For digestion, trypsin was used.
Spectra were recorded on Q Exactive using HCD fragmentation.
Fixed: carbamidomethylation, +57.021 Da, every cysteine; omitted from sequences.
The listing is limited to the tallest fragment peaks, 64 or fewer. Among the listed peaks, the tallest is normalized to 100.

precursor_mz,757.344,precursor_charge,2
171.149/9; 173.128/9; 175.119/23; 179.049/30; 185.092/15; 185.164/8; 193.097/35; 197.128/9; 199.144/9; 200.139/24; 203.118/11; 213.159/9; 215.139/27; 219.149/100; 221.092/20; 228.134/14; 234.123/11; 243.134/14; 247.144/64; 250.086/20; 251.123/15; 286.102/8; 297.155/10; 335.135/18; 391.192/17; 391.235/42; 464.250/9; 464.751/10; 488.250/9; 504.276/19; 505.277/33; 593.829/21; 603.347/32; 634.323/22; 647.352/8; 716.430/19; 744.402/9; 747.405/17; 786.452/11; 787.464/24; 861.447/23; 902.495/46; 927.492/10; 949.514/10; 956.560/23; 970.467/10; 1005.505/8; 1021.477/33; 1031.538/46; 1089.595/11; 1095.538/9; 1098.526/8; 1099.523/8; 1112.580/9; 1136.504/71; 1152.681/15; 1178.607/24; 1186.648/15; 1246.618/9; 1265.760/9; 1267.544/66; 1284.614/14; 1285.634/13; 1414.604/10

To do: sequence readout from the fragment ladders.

The precursor ion (m/z 757.344, charge 2+) has a neutral mass of 1512.673 Da.

y series, C-terminal residue first, counted from water plus a proton (19.018):
y(n) 391.235: +372.217 = an unassigned stretch
y(n) 505.277: +114.042 = N
y(n) 634.323: +129.046 = E
y(n) 747.405: +113.082 = L/I
y(n) 861.447: +114.042 = N
y(n) 1021.477: +160.030 = C(+57.02)
y(n) 1136.504: +115.027 = D
y(n) 1267.544: +131.040 = M
y(n) 1414.604: +147.060 = F
Spacing between the final y ion and MH+: 99.08 = V

These steps get as far as VFMDCNLEN{372.217}, leaving the gaps open. L = Leu or Ile.

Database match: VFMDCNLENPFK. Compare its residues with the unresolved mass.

372.217 = PFK (calculated 372.216)
The peptide's calculated mass is 1512.674 Da.

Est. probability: 0.99
Peak annotations: a2 (219.149), b2 (247.144), y3 (391.235), y4-NH3 (488.250), y4 (505.277), y5 (634.323), y6 (747.405), y7 (861.447), y8 (1021.477), y9 (1136.504), y10 (1267.544), y11 (1414.604)
Another precursor seems to contribute: GYNFEDAIVISER, 2+, precursor 756.87. Ions: y1 (175.119), b2 (221.092), b3 (335.135), y3 (391.192), y4 (504.276), y5 (603.347), y6 (716.430), y7 (787.464), y8 (902.495), y9 (1031.538), y10 (1178.607)